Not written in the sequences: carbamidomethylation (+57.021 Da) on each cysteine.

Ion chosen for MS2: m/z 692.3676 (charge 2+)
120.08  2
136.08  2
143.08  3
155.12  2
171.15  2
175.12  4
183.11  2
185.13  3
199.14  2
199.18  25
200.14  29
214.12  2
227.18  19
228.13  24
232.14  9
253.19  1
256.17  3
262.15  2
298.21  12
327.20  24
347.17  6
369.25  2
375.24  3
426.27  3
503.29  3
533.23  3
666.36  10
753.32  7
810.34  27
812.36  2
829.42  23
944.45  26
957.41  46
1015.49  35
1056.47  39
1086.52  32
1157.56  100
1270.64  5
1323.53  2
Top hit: LLAAADYYQLSR
Reliability: very high, 99%
Mods: none
Formula: C63H98N16O19
Error: +0.9 ppm
Neutral mass: 1382.721 Da
Peak annotations:
1157.56: y10
1015.49: y8
1086.52: y9
944.45: y7
199.18: a2
327.20: internal-LAAA
829.42: y6
227.18: b2
298.21: b3
666.36: y5
1270.64: y11
175.12: y1
503.29: y4
256.17: internal-LAA
143.08: internal-AA
375.24: y3
185.13: internal-LA
262.15: y2
214.12: internal-AAA
369.25: b4
136.08: immonium Y

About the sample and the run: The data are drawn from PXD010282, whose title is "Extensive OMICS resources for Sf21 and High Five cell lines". Species in the dataset: Spodoptera frugiperda and Trichoplusia ni. Recorded for this sample: strain: High Five; material: cells; extract: tryptic peptides, high pH reversed-phase prefractionated; method: MaxQuant Andromeda peak list, HCD FTMS. The protein sample was treated with trypsin for digestion. Note that fragments of known charge are reported as if singly charged.